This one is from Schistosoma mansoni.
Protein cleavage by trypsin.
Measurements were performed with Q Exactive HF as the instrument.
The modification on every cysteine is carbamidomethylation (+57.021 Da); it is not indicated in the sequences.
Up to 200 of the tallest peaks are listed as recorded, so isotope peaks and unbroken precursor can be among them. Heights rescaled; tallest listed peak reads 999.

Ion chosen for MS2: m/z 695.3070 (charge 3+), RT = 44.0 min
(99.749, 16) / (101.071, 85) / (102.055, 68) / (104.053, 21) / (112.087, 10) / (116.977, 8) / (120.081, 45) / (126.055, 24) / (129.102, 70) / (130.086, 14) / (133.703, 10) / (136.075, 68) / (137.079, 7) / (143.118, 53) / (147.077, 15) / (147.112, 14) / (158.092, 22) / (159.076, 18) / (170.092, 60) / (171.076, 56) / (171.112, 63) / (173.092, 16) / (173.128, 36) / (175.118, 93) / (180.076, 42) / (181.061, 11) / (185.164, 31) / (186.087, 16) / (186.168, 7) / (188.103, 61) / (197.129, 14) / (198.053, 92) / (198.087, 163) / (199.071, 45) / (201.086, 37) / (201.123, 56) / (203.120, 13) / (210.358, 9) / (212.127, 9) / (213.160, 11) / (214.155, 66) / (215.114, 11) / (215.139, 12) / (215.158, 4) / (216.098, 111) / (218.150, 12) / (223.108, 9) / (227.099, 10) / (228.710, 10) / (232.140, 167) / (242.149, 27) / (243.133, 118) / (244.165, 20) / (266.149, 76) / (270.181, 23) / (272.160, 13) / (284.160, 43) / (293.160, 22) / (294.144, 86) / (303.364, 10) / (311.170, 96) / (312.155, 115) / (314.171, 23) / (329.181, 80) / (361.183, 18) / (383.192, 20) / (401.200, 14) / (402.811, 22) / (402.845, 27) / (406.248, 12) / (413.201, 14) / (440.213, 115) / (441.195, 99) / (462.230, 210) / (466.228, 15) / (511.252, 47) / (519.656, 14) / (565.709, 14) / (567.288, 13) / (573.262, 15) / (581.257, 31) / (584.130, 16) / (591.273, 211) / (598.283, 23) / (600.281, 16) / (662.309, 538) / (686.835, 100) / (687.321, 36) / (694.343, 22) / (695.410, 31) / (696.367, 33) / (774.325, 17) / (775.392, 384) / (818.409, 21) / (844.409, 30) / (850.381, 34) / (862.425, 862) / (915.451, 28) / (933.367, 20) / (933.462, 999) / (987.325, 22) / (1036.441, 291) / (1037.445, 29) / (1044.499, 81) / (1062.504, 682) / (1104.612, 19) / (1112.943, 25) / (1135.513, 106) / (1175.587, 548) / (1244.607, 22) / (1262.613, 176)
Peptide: VAAENADFMVGEYSNSSHR
Assignment confidence: 90%
Calculated monoisotopic mass: 2082.9065 Da | Intensity explained: 12% | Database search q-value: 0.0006 | Source protein: Titin (A0A5K4F423) | Location: 2948-2966 | Species: Schistosoma mansoni
Assigned peaks:
175.118,y1
600.281,y5
687.321,y6
850.381,y7
1036.441,y9
1135.513,y10
171.112,b2
242.149,b3
158.092,y1-NH3
143.118,a2
214.155,a3
102.055,immonium E
104.053,immonium M
112.087,immonium R-NH3
120.081,immonium F
136.075,immonium Y
137.079,immonium Y M+1
215.158,a3 M+1
1037.445,y9 M+1
Probably mixed in: QSLEASLAETEGR [z=2] - b2 216.098, y2 232.140, b3 329.181, y3 361.183, y4 462.230, y5 591.273, y6 662.309, y7 775.392, y8 862.425, y9 933.462, y10 1062.504, y11 1175.587, y12 1262.613